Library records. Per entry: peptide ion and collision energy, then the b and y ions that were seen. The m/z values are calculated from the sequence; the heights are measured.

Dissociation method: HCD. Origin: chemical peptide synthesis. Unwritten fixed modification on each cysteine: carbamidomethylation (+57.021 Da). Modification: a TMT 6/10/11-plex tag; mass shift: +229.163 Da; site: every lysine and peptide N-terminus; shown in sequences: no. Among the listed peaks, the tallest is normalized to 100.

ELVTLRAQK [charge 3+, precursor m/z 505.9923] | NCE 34
672.413|50 <b4+>,
579.382|100 <y8++>,
575.371|100 <y3+>,
571.365|50 <b3+>,
504.334|50 <y2+>,
471.303|50 <b6++>,
376.276|50 <y1+>

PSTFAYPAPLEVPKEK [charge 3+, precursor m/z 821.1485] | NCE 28
1565.967|5 <y10+>,
1502.809|6 <b12+>,
1397.877|8 <y8+>,
1300.824|2 <y7+>,
1274.698|4 <b10+>,
1187.740|6 <y6+>,
1064.561|49 <b8+>,
1058.697|11 <y5+>,
1043.585|7 <b15++>,
1024.595|3 <y14++>,
993.524|4 <b7+>,
979.064|2 <b14++>,
974.071|6 <y13++>,
959.629|87 <y4+>,
900.537|13 <y12++>,
896.472|84 <b6+>,
865.019|18 <y11++>,
862.576|3 <y3+>,
783.487|92 <y10++>,
734.961|4 <y9++>,
733.408|41 <b5+>,
699.442|87 <y8++>,
662.371|15 <b4+>,
594.374|12 <y6++>,
529.852|60 <y5++>,
515.303|10 <b3+>,
505.318|6 <y2+>,
480.318|100 <y4++>,
414.255|6 <b2+>,
376.276|18 <y1+>

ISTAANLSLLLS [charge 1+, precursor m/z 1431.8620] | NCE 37
1213.735|12 <b10+>,
1100.651|21 <b9+>,
987.567|68 <b8+>,
900.535|52 <b7+>,
787.451|100 <b6+>,
759.461|18 <y7+>,
673.408|58 <b5+>,
645.418|10 <y6+>,
602.371|56 <b4+>,
531.334|38 <b3+>,
430.286|24 <b2+>,
343.254|30 <b1+>

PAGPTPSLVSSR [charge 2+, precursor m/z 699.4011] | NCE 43
1223.683|23 <b11+>,
1071.579|20 <y11+>,
1000.542|26 <y10+>,
950.551|17 <b8+>,
943.521|25 <y9+>,
837.467|56 <b7+>,
745.420|46 <y7+>,
653.382|91 <b5+>,
648.367|5 <y6+>,
561.336|17 <y5+>,
552.334|8 <b4+>,
455.282|88 <b3+>,
448.251|19 <y4+>,
398.260|85 <b2+>,
349.183|27 <y3+>,
262.151|22 <y2+>,
175.119|100 <y1+>

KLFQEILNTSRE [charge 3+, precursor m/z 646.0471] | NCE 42
1349.706|5 <y11+>,
1236.622|6 <y10+>,
1217.766|1 <b6+>,
1104.682|5 <b5+>,
1089.553|7 <y9+>,
975.639|3 <b4+>,
961.495|10 <y8+>,
847.581|4 <b3+>,
832.452|18 <y7+>,
816.990|2 <b10++>,
722.950|7 <b8++>,
719.368|19 <y6+>,
700.512|4 <b2+>,
665.929|11 <b7++>,
609.387|34 <b6++>,
606.284|16 <y5+>,
587.428|9 <b1+>,
552.845|100 <b5++>,
492.241|8 <y4+>,
488.323|40 <b4++>,
424.294|34 <b3++>,
391.194|8 <y3+>,
350.760|33 <b2++>,
304.162|4 <y2+>,
294.218|37 <b1++>,
148.060|4 <y1+>